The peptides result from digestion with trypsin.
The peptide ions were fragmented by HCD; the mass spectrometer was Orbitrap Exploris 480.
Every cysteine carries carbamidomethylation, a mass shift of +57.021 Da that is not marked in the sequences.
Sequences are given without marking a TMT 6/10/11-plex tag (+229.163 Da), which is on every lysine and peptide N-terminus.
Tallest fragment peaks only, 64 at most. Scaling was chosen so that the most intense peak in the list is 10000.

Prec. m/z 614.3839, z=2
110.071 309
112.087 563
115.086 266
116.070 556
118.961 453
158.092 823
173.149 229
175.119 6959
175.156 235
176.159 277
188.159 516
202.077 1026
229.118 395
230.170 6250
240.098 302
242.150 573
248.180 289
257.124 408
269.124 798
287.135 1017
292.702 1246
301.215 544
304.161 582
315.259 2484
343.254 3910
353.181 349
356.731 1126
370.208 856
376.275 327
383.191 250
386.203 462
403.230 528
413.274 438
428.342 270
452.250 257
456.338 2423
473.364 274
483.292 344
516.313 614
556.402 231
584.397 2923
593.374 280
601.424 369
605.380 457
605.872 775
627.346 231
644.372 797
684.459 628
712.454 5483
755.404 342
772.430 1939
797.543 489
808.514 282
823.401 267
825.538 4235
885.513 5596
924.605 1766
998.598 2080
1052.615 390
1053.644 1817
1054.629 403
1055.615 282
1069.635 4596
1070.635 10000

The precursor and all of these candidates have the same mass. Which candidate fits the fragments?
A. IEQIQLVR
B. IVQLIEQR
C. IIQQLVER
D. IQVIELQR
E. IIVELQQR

IIQQLVER, option C. Tally of matched b and y ions: 4 for A, 4 for B, 14 for C, 4 for D and 8 for E.

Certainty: 99%
Ions assigned:
imm. R-NH3: 112.087
y1-NH3: 158.092
y1: 175.119
internal VE: 229.118
cleaved tag: 230.170
internal IQ: 242.150
internal QQ: 257.124
y2-NH3: 287.135
y2: 304.161
a1: 315.259
b1: 343.254
internal IQQ: 370.208
y3-NH3: 386.203
y3: 403.230
a2: 428.342
b2: 456.338
internal IQQL: 483.292
y4: 516.313
a3: 556.402
b3: 584.397
parent-H2O²⁺: 605.380
parent-NH3²⁺: 605.872
y5-NH3: 627.346
y5: 644.372
a4: 684.459
b4: 712.454
y6-NH3: 755.404
y6: 772.430
a5: 797.543
b5-NH3: 808.514
b5: 825.538
y7: 885.513
b6: 924.605
b7: 1053.644